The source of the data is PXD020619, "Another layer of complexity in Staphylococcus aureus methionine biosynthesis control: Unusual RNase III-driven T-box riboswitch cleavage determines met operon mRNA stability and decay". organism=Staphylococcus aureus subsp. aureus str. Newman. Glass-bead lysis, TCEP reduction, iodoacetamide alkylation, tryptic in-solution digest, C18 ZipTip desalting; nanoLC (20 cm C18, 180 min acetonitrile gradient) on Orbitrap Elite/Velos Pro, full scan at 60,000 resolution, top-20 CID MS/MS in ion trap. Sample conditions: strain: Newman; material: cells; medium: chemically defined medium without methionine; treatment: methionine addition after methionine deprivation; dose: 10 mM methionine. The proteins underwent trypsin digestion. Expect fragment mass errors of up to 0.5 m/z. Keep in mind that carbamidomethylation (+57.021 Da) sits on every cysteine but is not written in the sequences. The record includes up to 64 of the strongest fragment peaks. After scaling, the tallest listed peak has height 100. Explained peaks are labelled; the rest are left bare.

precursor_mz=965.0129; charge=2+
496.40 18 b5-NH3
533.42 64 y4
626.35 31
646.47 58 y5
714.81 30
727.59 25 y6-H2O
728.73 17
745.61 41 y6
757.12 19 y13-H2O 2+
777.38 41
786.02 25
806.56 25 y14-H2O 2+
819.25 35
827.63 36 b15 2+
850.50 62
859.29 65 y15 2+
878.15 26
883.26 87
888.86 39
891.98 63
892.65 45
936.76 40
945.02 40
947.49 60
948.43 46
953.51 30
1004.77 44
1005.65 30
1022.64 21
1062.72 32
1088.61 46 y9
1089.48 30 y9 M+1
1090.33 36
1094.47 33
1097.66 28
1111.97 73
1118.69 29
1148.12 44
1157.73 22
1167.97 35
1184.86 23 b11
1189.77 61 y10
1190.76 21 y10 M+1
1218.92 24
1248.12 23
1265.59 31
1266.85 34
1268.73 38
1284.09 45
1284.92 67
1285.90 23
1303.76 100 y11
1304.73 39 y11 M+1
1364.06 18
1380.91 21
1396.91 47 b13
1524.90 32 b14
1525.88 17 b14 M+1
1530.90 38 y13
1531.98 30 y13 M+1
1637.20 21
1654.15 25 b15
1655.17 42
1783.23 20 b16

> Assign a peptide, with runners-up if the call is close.
LVSVNLNTIDDVLKEEQ
P(correct): 0.99
Alternatives: none

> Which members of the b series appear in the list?
b11, b13, b14, b15 and b16.

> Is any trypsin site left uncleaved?
Yes, 1; the enzyme did not cut after K14.

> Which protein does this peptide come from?
Chromosome partition protein Smc (smc, A0A0H3K892), residues 1172 to 1188.

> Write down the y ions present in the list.
y4, y5, y6, y9, y10, y11, y13 and y15.